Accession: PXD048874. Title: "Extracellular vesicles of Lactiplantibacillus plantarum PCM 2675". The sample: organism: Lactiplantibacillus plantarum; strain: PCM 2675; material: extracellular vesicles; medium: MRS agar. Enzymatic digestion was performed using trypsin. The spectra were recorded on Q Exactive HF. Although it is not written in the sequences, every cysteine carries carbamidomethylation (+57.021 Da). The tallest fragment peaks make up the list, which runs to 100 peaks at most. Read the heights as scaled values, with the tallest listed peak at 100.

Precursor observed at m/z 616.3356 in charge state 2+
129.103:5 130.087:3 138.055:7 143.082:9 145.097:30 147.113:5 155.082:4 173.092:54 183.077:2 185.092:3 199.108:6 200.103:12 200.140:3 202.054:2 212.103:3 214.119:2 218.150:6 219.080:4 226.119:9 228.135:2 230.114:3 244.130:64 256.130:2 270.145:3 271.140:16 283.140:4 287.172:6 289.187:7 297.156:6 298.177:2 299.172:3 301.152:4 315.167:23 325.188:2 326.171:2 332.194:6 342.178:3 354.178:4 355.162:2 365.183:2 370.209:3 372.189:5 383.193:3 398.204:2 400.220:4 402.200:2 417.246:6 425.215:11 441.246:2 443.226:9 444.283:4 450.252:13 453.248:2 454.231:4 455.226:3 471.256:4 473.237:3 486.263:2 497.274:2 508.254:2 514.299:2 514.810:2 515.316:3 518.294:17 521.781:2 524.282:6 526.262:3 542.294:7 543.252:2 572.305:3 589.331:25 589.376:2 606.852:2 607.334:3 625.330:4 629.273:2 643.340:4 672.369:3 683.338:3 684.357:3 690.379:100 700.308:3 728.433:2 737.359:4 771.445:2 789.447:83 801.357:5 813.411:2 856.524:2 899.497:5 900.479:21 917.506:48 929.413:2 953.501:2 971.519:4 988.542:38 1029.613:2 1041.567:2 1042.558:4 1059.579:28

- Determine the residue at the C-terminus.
  K, lysine.

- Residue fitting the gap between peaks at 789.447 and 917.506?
  Taking the difference yields 128.059, in agreement with glutamine (Q), residue mass 128.059.

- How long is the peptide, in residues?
  13 residues in total.

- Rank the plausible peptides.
  TAAAQVTATQAAK (prob. 0.99)

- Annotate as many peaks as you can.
  129.103 y1-H2O, 130.087 y1-NH3, 143.082 internal AA, 145.097 a2, 147.113 y1, 155.082 b2-H2O, 173.092 b2, 200.103 internal AQ, 200.140 y2-H2O, 212.103 internal TQ-H2O, 214.119 internal AAA, 218.150 y2, 226.119 b3-H2O, 228.135 internal QV, 230.114 internal TQ, 244.130 b3, 271.140 internal AAQ, 283.140 internal ATQ-H2O, 287.172 a4, 289.187 y3, 297.156 b4-H2O, 299.172 internal AQV, 301.152 internal ATQ, 315.167 b4, 342.178 internal AAAQ, 370.209 internal AAQV, 372.189 internal ATQA, 400.220 y4-NH3, 402.200 internal TATQ, 417.246 y4, 425.215 b5-H2O, 443.226 b5, 450.252 y9-H2O²⁺, 486.263 y10-NH3²⁺, 514.299 a6, 518.294 y5, 521.781 y11-NH3²⁺, 524.282 b6-H2O, 542.294 b6, 572.305 y6-NH3, 589.331 y6, 607.334 precursor-H2O²⁺, 625.330 b7-H2O, 643.340 b7, 672.369 y7-H2O, 690.379 y7, 789.447 y8, 899.497 y9-H2O, 900.479 y9-NH3, 917.506 y9, 971.519 y10-NH3, 988.542 y10, 1041.567 y11-H2O, 1042.558 y11-NH3, 1059.579 y11

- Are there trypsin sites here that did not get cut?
  There are none.